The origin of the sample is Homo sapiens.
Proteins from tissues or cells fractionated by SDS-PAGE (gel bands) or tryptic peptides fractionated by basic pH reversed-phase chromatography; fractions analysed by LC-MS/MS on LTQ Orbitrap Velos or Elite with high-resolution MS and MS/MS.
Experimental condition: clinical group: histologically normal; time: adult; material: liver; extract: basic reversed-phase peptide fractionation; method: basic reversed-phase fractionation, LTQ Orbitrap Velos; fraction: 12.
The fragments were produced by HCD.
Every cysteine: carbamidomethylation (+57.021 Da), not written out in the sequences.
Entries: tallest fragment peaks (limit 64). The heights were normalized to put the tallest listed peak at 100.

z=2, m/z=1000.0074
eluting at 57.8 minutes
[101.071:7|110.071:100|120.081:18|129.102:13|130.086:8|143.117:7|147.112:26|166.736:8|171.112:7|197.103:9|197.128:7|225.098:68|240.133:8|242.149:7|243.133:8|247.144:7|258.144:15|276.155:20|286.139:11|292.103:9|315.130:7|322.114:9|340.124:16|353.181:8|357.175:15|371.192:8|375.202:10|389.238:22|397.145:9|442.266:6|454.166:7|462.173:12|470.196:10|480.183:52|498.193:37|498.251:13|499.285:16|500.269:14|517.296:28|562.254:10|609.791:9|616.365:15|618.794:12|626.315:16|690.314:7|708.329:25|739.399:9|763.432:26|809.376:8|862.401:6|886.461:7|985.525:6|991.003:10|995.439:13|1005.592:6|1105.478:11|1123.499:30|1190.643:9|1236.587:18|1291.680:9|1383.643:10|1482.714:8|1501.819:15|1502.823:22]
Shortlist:
#1 HSDGTPLTADQIFVQLEK 99%
PTMs: none; Chemical formula: C88H139N23O30; Calculated monoisotopic mass: 1998.0058 Da; Matched intensity: 89%; Protein match: Carnitine O-acetyltransferase (CRAT, P43155); Protein positions: 218-235
Identified fragments: 101.071 Imm-Q, 110.071 Imm-H, 120.081 Imm-F, 129.102 y1-H2O, 130.086 y1-NH3, 147.112 y1, 197.103 a2, 225.098 b2, 242.149 internal QI, 243.133 internal LE, 247.144 internal FV, 258.144 y2-H2O, 276.155 y2, 315.130 internal ADQ, 322.114 b3-H2O, 340.124 b3, 353.181 internal QLE-H2O, 357.175 internal DQI, 371.192 internal QLE, 375.202 internal FVQ, 389.238 y3, 397.145 b4, 470.196 a5, 480.183 b5-H2O, 498.193 b5, 498.251 internal PLTAD, 499.285 y4-H2O, 500.269 y4-NH3, 517.296 y4, 562.254 b11^2, 609.791 b12-H2O^2, 616.365 y5, 618.794 b12^2, 626.315 internal PLTADQ, 690.314 b7-H2O, 708.329 b7, 763.432 y6, 809.376 b8, 862.401 b9-H2O, 991.003 precursor-H2O^2, 995.439 b10, 1105.478 b11-H2O, 1123.499 b11, 1190.643 y10, 1236.587 b12, 1291.680 y11, 1383.643 b13, 1482.714 b14, 1501.819 y13, 1502.823 y13 iso1